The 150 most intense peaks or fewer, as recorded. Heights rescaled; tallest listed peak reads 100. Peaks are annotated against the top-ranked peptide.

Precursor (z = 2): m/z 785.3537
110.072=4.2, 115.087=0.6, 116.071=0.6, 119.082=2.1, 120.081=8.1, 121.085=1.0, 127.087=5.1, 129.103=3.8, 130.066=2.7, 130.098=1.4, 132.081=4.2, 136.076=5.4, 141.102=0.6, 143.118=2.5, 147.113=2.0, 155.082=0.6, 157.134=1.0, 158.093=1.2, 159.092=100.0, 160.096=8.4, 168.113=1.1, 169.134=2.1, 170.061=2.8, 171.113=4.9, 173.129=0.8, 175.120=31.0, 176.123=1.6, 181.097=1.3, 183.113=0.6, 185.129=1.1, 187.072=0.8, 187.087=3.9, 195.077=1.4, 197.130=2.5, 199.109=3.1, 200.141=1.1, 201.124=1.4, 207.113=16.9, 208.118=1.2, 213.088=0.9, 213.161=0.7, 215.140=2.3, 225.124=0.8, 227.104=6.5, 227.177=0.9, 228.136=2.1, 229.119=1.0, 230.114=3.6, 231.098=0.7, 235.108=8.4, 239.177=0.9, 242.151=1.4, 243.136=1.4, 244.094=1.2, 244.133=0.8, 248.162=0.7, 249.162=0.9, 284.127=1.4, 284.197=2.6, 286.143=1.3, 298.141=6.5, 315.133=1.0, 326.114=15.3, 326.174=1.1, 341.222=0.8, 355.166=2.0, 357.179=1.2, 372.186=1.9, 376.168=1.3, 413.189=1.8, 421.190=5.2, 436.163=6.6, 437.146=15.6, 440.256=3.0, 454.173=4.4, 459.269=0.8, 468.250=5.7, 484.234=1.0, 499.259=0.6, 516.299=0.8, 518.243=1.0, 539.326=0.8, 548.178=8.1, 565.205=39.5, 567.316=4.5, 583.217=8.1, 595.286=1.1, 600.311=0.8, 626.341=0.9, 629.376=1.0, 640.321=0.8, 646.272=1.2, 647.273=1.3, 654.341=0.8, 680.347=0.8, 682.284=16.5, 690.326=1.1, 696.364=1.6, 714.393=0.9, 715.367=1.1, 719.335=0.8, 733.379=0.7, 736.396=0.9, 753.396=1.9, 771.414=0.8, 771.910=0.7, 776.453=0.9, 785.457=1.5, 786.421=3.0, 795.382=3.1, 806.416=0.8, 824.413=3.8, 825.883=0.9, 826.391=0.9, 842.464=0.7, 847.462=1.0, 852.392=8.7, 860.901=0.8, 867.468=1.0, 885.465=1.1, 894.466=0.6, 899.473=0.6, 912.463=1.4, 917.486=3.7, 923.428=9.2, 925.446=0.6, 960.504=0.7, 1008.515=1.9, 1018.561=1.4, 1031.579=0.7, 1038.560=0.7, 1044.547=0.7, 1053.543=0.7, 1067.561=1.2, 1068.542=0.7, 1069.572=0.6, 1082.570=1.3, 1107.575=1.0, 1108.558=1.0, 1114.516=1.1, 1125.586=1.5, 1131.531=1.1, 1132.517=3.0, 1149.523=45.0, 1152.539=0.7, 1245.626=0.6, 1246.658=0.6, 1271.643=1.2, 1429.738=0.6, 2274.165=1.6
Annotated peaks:
- 175.12: y1
- 326.11: y2
- 454.17: y3
- 583.22: y4
- 682.28: y5
- 852.39: y7
- 923.43: y8
- 1149.52: y10
- 235.11: b2
- 421.19: b3
- 518.24: b4
- 158.09: y1-NH3
- 436.16: y3-H2O
- 437.15: y3-NH3
- 565.21: y4-H2O
- 207.11: a2
- 143.12: GL-CO internal
- 171.11: GL internal
- 199.11: PE-CO internal
- 201.12: VE-CO internal
- 213.16: LV internal
- 227.10: PE internal
- 229.12: VE internal
- 242.15: AGL internal
- 298.14: PEA internal
- 341.22: AGLV internal
- 357.18: VEQ internal
- 468.25: PEAGL internal
- 567.32: PEAGLV internal
- 120.08: imm F
- 159.09: imm W
- 121.09: imm F iso1
- 160.10: imm W iso1
- 176.12: y1 iso1
- 208.12: a2 iso1
ID: SFWPEAGLVEQC[Trioxidation]R
Estimated probability: 0.90
Modified residues: trioxidation on C12 | Calculated monoisotopic mass: 1568.6929 Da | Precursor error: -0.1 ppm | Bond coverage: 10 of 12 | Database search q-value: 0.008 | Observed mass: 1568.693 Da

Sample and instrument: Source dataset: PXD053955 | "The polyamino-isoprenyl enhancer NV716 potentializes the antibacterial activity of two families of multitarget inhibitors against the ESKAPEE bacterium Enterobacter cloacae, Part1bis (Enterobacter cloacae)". The sample material stems from Enterobacter cloacae. The sample was digested using trypsin. The data come from Q Exactive Plus. Fragments with a clear isotope pattern were recalculated as singly charged ions.